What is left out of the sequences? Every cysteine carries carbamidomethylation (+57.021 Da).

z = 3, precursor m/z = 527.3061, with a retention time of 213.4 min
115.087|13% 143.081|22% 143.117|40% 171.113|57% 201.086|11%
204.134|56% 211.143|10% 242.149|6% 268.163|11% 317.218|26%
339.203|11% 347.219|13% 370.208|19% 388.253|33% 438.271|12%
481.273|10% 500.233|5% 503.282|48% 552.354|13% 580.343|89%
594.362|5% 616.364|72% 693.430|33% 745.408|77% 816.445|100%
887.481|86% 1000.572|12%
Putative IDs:
1. VAAAGPLLAAELDALGK, 0.99
Mods: none
Elemental formula: C71H122N18O22
Error: -1.0 ppm
Explained intensity: 95%
Backbone bonds with an ion: 12 of 16
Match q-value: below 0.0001
From protein: Phosphoglycerate kinase (pgk, Q88D64)
Location: 160-176
Organism: Pseudomonas putida
Peak assignments: 816.445 is y8; 580.343 is b7; 887.481 is y9; 745.408 is y7; 616.364 is y6; 171.113 is b2; 204.134 is y2; 503.282 is y5; 143.117 is a2; 388.253 is y4; 693.430 is b8; 317.218 is y3; 143.081 is int. AA; 370.208 is b5; 552.354 is a7; 115.087 is int. AA-CO; 1000.572 is y10; 201.086 is int. AE; 339.203 is int. AGPL; 268.163 is int. GPL; 211.143 is int. PL; 242.149 is b3

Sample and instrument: Source species: Pseudomonas putida KT2440. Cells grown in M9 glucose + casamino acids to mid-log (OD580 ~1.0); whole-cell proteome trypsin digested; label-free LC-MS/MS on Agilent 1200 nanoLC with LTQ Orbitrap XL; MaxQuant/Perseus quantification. The peptides come from proteins digested with trypsin. The peptides were measured on LTQ Orbitrap XL.